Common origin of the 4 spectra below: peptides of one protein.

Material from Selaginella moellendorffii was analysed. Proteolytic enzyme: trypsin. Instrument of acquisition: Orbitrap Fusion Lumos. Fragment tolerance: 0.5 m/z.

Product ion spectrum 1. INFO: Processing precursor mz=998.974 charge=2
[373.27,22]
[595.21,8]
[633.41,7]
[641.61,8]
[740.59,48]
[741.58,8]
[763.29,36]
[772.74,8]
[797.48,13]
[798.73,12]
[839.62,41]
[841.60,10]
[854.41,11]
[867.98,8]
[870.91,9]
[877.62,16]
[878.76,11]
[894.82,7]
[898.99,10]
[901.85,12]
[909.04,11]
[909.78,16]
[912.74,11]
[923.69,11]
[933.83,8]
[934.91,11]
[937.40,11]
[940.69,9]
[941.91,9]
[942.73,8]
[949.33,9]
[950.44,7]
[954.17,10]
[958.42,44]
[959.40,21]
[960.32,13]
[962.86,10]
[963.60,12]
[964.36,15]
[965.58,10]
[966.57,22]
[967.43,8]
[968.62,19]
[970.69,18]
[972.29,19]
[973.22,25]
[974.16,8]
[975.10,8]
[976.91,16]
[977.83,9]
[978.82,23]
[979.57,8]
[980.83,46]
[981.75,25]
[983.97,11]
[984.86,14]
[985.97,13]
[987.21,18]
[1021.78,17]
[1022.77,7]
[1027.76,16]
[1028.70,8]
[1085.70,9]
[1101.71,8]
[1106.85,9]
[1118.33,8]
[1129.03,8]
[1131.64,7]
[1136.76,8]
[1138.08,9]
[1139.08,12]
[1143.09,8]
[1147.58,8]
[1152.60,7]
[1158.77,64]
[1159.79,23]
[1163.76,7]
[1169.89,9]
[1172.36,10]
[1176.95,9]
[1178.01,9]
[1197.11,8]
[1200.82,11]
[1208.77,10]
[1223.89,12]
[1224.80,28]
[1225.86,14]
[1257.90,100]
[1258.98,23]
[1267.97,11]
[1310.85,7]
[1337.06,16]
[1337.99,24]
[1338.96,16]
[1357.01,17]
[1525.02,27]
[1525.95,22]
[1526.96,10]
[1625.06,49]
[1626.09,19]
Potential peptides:
1. DELDPAVVMDDPVEVPEK, near certain
Fragment annotation:
| m/z | ion |
|---|---|
| 641.61 | b6 |
| 740.59 | b7 |
| 741.58 | b7 isotope |
| 763.29 | y14++ |
| 839.62 | b8 |
| 894.82 | y8-H2O |
| 912.74 | y8 |
| 941.91 | y17++ |
| 970.69 | b9 |
| 1027.76 | y9 |
| 1028.70 | y9 isotope |
| 1085.70 | b10 |
| 1158.77 | y10 |
| 1159.79 | y10 isotope |
| 1200.82 | b11 |
| 1257.90 | y11 |
| 1258.98 | y11 isotope |
| 1357.01 | y12 |
| 1525.02 | y14 |
| 1625.06 | b15 |
| 1626.09 | b15 isotope |

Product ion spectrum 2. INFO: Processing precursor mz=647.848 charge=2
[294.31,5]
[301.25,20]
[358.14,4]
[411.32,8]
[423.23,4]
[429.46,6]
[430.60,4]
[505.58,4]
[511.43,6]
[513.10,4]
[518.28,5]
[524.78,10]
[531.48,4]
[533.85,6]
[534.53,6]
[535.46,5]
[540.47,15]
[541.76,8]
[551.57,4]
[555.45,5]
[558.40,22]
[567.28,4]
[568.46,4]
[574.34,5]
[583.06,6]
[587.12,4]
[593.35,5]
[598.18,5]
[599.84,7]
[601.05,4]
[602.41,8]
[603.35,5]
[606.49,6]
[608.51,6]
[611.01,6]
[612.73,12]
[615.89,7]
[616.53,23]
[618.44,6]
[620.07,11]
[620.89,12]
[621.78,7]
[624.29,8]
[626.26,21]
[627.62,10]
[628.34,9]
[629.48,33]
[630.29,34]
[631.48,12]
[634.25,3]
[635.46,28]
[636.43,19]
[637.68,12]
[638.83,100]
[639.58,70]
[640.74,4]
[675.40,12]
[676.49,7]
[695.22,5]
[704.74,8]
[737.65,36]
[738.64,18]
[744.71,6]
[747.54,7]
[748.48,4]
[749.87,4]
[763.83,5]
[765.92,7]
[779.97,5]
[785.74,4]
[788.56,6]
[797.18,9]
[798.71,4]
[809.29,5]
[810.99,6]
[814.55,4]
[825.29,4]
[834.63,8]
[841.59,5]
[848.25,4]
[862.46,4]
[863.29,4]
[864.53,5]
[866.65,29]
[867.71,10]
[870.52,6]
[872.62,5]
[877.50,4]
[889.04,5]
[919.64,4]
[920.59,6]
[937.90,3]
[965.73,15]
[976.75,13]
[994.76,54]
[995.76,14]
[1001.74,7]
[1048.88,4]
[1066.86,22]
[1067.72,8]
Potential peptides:
1. VETVEPEPIPGK, near certain
Fragment annotation:
| m/z | ion |
|---|---|
| 301.25 | y3 |
| 411.32 | b4-H2O |
| 429.46 | b4 |
| 511.43 | y5 |
| 540.47 | b5-H2O |
| 558.40 | b5 |
| 638.83 | prec-H2O++ |
| 737.65 | y7 |
| 738.64 | y7 isotope |
| 866.65 | y8 |
| 867.71 | y8 isotope |
| 965.73 | y9 |
| 976.75 | b9-H2O |
| 994.76 | b9 |
| 995.76 | b9 isotope |
| 1066.86 | y10 |
| 1067.72 | y10 isotope |

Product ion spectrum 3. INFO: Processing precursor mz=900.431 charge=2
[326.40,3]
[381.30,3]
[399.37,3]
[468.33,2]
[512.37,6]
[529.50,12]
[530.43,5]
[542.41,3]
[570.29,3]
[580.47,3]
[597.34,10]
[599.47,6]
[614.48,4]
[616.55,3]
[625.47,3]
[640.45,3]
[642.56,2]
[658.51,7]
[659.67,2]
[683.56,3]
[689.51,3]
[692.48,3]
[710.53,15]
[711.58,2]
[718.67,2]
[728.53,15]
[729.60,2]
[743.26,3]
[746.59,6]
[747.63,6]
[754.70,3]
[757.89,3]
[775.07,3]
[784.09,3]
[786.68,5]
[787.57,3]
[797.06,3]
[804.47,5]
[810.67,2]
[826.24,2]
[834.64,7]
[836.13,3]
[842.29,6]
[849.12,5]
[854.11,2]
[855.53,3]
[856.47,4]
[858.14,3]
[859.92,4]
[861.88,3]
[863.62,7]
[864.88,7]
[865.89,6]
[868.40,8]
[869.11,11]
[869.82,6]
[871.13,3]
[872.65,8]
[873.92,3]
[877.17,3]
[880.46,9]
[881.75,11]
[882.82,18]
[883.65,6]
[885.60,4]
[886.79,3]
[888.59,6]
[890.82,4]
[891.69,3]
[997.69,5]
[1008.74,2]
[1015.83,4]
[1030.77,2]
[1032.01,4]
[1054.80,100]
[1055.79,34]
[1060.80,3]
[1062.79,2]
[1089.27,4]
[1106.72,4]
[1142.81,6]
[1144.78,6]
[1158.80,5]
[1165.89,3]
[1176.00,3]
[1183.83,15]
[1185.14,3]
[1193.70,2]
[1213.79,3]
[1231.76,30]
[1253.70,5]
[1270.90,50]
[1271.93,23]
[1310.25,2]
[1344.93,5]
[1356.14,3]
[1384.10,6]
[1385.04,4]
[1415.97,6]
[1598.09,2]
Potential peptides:
1. EDATISEPGLEEPVEGK, near certain
Fragment annotation:
| m/z | ion |
|---|---|
| 399.37 | b4-H2O |
| 529.50 | y5 |
| 599.47 | b6-H2O |
| 658.51 | y6 |
| 659.67 | y6 isotope |
| 728.53 | b7-H2O |
| 729.60 | b7-H2O isotope |
| 746.59 | b7 |
| 787.57 | y7 |
| 872.65 | a9 |
| 1054.80 | y10 |
| 1055.79 | y10 isotope |
| 1142.81 | b11 |
| 1183.83 | y11 |
| 1270.90 | y12 |
| 1271.93 | y12 isotope |

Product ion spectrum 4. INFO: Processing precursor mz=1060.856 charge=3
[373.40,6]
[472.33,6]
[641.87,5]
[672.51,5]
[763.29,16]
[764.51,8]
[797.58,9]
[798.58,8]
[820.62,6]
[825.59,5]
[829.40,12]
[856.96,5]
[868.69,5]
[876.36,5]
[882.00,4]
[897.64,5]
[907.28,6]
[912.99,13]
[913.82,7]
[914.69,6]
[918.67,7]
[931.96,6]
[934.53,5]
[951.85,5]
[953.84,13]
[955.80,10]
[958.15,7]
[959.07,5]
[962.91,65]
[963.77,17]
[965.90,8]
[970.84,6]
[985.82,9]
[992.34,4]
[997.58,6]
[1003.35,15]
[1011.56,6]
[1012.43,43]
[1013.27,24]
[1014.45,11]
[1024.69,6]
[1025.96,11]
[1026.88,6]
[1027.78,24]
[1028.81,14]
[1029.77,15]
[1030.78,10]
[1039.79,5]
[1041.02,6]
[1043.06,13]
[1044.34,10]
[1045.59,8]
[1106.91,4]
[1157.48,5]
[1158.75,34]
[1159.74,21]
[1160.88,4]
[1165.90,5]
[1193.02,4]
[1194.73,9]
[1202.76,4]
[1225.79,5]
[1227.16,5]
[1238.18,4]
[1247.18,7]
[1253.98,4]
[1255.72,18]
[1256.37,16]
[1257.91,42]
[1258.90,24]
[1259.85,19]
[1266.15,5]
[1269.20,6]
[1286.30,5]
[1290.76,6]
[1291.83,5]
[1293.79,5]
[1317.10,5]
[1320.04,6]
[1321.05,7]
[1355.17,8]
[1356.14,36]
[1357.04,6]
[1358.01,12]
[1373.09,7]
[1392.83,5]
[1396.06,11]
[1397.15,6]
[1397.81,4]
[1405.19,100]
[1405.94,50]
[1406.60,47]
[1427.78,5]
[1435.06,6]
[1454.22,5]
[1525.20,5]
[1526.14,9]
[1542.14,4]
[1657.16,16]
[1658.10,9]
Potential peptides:
1. ALETQEPVTSKDELDPAVVMDDPVEVPEK, near certain
Fragment annotation:
| m/z | ion |
|---|---|
| 373.40 | y3 |
| 672.51 | b6 |
| 763.29 | y14++ |
| 797.58 | y7 |
| 953.84 | b18-H2O++ |
| 962.91 | b18++ |
| 1003.35 | b19-H2O++ |
| 1012.43 | b19++ |
| 1027.78 | y9 |
| 1028.81 | y9 isotope |
| 1039.79 | b10-NH3 |
| 1106.91 | y20++ |
| 1157.48 | y21++ |
| 1158.75 | y10 |
| 1159.74 | y10 isotope |
| 1193.02 | b22++ |
| 1257.91 | y11 |
| 1258.90 | y11 isotope |
| 1320.04 | y24++ |
| 1396.06 | b26-H2O++ |
| 1542.14 | b14 |
| 1657.16 | b15 |
| 1658.10 | b15 isotope |

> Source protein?
Uncharacterized protein (SELMODRAFT_443333, D8S0I6).